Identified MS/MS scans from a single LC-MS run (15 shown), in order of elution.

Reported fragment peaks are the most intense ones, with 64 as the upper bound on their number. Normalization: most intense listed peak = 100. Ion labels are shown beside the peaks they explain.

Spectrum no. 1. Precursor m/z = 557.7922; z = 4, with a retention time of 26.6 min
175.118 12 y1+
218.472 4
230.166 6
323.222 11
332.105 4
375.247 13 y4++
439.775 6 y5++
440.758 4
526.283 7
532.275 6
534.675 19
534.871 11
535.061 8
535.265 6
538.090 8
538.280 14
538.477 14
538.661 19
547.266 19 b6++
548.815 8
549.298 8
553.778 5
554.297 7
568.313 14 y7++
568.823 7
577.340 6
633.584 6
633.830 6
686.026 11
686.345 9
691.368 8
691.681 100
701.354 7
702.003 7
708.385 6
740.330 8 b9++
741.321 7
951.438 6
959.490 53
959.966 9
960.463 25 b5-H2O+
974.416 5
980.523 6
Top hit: (tmtpro)-QMREEDQEEAAK(tmtpro)R 0.90
Elemental formula: C79[13C]14H156N24[15N]4O32S
Theoretical neutral mass: 2227.1512 Da
Precursor error: -5.2 ppm
Bond coverage: 4 of 12

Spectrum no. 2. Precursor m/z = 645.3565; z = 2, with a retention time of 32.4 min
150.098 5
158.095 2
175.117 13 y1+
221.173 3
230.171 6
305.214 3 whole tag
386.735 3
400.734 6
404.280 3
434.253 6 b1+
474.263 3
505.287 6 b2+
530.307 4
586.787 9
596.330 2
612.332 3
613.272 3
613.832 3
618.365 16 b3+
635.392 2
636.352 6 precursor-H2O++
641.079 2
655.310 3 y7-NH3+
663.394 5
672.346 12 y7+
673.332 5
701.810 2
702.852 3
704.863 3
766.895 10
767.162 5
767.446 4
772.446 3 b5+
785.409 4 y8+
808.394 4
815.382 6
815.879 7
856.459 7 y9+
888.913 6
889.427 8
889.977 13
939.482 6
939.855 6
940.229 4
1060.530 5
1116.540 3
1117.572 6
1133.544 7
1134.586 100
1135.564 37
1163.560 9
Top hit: (tmtpro)-EALPGSGQAR 0.90
Elemental formula: C48[13C]7H93N15[15N]2O18
Theoretical neutral mass: 1288.7060 Da
Precursor error: -5.9 ppm
Bond coverage: 5 of 9

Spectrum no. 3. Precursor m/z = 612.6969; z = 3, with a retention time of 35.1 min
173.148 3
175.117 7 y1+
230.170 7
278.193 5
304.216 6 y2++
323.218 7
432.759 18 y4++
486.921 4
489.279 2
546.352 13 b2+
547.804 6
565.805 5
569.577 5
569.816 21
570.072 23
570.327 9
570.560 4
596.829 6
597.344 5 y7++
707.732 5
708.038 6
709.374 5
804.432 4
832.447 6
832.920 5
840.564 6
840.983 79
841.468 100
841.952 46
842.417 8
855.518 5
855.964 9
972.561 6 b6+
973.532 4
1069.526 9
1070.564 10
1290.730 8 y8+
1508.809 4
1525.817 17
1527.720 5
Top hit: (ac)-AK(tmtpro)PLTDQEK(tmtpro)R 0.90
Elemental formula: C68[13C]14H140N18[15N]4O24
Theoretical neutral mass: 1835.0762 Da
Precursor error: -4.0 ppm
Bond coverage: 5 of 9

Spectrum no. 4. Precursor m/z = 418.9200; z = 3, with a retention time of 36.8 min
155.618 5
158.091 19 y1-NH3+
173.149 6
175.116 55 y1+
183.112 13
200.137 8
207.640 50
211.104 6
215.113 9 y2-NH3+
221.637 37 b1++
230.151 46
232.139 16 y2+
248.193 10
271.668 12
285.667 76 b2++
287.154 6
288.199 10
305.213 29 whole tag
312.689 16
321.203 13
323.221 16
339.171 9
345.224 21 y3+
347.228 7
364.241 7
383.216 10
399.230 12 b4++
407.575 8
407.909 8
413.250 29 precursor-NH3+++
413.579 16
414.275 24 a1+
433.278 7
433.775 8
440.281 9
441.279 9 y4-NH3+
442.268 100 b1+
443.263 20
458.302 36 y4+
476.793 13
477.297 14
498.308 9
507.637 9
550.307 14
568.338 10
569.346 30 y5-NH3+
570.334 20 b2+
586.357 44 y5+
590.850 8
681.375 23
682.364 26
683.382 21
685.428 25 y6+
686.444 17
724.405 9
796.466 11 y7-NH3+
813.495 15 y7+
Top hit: (tmtpro)-HQVQLLGR 0.99
Elemental formula: C49[13C]7H96N16[15N]2O14
Theoretical neutral mass: 1253.7529 Da
Precursor error: -11.7 ppm
Bond coverage: 7 of 7

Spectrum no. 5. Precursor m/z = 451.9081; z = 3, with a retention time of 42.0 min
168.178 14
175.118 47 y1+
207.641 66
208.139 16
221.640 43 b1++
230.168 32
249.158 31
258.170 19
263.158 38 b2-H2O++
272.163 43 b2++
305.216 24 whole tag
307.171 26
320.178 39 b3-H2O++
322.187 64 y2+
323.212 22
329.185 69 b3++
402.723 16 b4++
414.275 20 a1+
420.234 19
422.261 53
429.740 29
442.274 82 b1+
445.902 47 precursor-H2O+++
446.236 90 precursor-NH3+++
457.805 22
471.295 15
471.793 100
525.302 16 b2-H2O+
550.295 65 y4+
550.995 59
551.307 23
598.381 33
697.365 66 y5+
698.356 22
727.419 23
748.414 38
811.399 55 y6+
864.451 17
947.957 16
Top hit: (tmtpro)-HTNFVEFR 0.99
Elemental formula: C56[13C]7H93N15[15N]2O16
Theoretical neutral mass: 1352.7162 Da
Precursor error: -10.1 ppm
Bond coverage: 6 of 7

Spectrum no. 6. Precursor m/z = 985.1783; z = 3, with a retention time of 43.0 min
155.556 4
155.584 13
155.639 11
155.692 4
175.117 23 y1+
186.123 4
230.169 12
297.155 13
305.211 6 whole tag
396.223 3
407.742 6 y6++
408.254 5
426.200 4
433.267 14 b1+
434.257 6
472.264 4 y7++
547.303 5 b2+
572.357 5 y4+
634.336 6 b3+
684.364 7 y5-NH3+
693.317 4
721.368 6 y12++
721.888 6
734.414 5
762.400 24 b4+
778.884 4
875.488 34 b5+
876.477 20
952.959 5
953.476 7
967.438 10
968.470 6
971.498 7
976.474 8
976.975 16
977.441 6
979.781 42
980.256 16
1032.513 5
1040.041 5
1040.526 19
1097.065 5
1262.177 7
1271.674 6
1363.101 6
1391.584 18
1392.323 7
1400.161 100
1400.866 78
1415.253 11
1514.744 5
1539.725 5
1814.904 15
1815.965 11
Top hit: (tmtpro)-QNSQLPAQVQNGPSQEELEIQRR 0.90
Elemental formula: C117[13C]7H206N38[15N]2O43
Theoretical neutral mass: 2952.5338 Da
Precursor error: -7.0 ppm
Bond coverage: 10 of 22

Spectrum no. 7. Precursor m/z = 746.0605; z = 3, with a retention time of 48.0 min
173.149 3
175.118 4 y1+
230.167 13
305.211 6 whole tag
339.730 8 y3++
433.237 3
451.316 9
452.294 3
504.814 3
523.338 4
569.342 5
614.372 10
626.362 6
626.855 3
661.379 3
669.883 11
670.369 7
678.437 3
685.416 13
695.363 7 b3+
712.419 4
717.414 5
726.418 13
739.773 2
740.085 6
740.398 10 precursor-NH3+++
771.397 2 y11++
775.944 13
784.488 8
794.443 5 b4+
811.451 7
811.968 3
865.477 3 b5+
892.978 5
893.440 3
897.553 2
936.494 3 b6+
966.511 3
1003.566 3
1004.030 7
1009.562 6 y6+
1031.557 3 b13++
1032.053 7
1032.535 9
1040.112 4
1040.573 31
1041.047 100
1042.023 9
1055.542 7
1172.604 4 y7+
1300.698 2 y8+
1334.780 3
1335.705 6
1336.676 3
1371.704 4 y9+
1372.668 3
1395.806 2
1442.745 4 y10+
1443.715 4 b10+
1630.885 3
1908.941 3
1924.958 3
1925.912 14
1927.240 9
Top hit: (tmtpro)-FNEVAAQYSEDK(tmtpro)AR 0.90
Elemental formula: C86[13C]14H156N22[15N]4O31
Theoretical neutral mass: 2235.1781 Da
Precursor error: -8.2 ppm
Bond coverage: 9 of 13

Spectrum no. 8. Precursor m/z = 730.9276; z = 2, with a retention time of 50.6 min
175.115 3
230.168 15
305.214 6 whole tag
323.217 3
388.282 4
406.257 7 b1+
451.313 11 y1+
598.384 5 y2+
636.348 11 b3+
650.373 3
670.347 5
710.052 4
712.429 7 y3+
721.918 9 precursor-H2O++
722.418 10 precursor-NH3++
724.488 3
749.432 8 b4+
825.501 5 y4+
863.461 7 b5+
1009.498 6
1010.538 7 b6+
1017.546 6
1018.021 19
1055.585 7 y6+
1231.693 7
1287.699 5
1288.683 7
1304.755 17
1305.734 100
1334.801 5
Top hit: (tmtpro)-TTEINFK(tmtpro) 0.99
Elemental formula: C54[13C]14H111N11[15N]4O19
Theoretical neutral mass: 1459.8532 Da
Precursor error: -8.6 ppm
Bond coverage: 5 of 6

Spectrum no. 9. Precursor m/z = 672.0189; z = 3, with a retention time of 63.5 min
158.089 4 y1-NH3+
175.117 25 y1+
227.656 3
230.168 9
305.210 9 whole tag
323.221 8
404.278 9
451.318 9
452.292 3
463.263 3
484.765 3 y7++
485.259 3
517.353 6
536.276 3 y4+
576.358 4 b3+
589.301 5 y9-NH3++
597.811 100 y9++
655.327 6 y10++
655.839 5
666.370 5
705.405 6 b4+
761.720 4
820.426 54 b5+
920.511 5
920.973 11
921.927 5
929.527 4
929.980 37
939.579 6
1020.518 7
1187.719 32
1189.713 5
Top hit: (tmtpro)-TGLEDPERYLFVDR 0.90
Elemental formula: C84[13C]7H141N21[15N]2O28
Theoretical neutral mass: 2013.0492 Da
Precursor error: -7.1 ppm
Bond coverage: 6 of 13

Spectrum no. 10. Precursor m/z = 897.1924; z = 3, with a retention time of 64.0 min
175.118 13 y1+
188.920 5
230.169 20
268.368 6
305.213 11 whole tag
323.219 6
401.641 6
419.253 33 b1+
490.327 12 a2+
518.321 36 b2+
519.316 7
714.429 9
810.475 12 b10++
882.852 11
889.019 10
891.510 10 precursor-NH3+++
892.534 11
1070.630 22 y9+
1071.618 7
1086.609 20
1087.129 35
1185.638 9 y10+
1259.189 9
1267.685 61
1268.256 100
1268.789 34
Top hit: (tmtpro)-NVPVITGSK(tmtpro)DLQNVNITLR 0.90
Elemental formula: C106[13C]14H207N29[15N]4O35
Theoretical neutral mass: 2688.5783 Da
Precursor error: -8.5 ppm
Bond coverage: 5 of 18

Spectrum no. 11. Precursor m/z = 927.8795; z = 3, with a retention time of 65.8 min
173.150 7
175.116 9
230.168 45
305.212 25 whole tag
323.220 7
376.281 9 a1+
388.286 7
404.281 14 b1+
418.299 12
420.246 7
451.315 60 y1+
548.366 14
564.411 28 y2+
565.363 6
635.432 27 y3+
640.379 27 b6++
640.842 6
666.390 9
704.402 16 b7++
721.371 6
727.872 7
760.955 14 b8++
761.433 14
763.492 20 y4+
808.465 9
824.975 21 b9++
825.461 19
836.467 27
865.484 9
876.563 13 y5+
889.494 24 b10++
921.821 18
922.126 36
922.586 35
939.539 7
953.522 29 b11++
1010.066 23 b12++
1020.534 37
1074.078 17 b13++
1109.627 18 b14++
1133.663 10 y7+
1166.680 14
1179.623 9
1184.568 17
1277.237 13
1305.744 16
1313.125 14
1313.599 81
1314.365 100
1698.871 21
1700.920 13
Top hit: (tmtpro)-VAQEK(tmtpro)DQLQEQLQALK(tmtpro) 0.90
Elemental formula: C104[13C]21H212N26[15N]6O37
Theoretical neutral mass: 2780.6218 Da
Precursor error: -1.8 ppm
Bond coverage: 11 of 15

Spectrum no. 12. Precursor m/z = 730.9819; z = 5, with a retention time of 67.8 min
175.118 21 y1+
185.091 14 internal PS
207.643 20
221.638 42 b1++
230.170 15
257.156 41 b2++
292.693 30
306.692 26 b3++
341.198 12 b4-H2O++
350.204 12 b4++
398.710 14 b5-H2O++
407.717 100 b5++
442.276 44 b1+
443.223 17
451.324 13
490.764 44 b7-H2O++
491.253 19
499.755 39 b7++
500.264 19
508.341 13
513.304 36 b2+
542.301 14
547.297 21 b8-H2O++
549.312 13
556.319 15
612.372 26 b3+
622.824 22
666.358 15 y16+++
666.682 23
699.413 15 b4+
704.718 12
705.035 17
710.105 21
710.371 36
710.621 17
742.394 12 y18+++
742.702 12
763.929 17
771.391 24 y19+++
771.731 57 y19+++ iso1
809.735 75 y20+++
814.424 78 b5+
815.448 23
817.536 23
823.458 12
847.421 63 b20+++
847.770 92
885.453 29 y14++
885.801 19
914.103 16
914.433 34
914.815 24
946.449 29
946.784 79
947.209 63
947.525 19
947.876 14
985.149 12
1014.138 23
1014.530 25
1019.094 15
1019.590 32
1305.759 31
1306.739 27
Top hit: (tmtpro)-HAVSDPSILDSLDLNEDEREVLINNINRR 0.90
Elemental formula: C148[13C]7H257N45[15N]2O54
Theoretical neutral mass: 3649.8985 Da
Precursor error: -6.9 ppm
Bond coverage: 13 of 28

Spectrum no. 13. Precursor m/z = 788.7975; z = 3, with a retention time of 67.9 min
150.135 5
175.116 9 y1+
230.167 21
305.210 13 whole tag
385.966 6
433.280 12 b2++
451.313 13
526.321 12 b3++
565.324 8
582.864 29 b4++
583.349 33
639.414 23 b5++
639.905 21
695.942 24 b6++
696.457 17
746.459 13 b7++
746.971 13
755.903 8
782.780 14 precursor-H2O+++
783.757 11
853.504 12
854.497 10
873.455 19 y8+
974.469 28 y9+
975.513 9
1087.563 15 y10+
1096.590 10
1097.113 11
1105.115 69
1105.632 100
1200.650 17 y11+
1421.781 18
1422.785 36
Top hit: (tmtpro)-QK(tmtpro)WLLLTGISAQQNR 0.90
Elemental formula: C94[13C]14H180N26[15N]4O28
Theoretical neutral mass: 2363.3934 Da
Precursor error: -9.6 ppm
Bond coverage: 7 of 14

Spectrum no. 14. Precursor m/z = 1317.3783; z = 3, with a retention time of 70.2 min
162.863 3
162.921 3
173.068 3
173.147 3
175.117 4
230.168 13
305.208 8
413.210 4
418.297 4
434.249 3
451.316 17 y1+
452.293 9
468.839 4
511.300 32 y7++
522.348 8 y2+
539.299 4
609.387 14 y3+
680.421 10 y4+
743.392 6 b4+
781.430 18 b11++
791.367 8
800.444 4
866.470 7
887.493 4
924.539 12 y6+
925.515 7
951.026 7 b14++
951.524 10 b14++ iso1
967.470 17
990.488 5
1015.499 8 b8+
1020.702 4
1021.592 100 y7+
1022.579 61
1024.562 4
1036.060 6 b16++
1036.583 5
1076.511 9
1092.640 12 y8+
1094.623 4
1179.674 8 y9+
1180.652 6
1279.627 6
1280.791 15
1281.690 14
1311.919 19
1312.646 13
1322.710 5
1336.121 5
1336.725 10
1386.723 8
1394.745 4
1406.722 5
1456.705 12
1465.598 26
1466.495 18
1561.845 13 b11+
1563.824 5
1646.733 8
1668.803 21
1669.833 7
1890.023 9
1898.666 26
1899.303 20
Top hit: (tmtpro)-FSGFGSGAGGK(tmtpro)PLEGLSNGNNITSAPPFASAK(tmtpro) 0.90
Elemental formula: C158[13C]21H280N40[15N]6O53
Theoretical neutral mass: 3949.1156 Da
Precursor error: -0.6 ppm
Bond coverage: 13 of 31

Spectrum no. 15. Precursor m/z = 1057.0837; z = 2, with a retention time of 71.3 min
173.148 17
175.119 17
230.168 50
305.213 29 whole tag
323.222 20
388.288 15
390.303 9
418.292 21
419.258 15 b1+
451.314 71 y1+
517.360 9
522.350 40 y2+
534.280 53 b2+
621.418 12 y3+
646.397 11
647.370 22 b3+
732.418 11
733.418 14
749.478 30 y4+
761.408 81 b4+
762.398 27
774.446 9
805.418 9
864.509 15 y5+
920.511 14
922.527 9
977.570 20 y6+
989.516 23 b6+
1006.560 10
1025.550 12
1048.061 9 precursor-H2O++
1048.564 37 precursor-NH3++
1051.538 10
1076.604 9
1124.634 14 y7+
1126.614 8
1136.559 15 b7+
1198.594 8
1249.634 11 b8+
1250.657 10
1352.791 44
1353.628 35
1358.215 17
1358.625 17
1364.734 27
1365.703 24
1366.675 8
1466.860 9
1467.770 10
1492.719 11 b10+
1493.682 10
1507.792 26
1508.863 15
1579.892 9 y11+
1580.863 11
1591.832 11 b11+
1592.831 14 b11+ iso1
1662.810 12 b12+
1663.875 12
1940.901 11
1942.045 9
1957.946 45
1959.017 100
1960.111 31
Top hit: (tmtpro)-NDLNPMFLDQVAK(tmtpro) 0.90
Elemental formula: C82[13C]14H155N19[15N]4O27S
Theoretical neutral mass: 2112.1535 Da
Precursor error: -0.3 ppm
Bond coverage: 11 of 12

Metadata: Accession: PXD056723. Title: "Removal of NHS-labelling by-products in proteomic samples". Species listed for the study: Homo sapiens and Bos taurus. The study develops a post-labelling treatment to reverse over-labelling of serine, threonine and tyrosine residues by NHS-ester isobaric (TMT) reagents, aiming to improve identification and quantitation. A BSA/casein digest was treated with methanol, ammonium hydroxide, hydroxylamine or methylamine, and TMTpro-labelled Expi293 human cell peptides were quenched with Tris, hydroxylamine or methylamine, then pooled and phospho-enriched to test compatibility with phosphopeptides. Tryptic digests labelled with TMTpro, quenched/treated with Tris, hydroxylamine or methylamine (or methanol, ammonium hydroxide for protein mix, 3 h); channels pooled and phosphopeptides enriched with magnetic Zr IMAC beads; LC-MS/MS on Orbitrap Ascend. Experimental condition: strain: Expi293; material: cell line tryptic peptides; treatment: Tris quench. Digestion protease: trypsin. The instrument was Orbitrap Ascend, and the fragmentation method was HCD.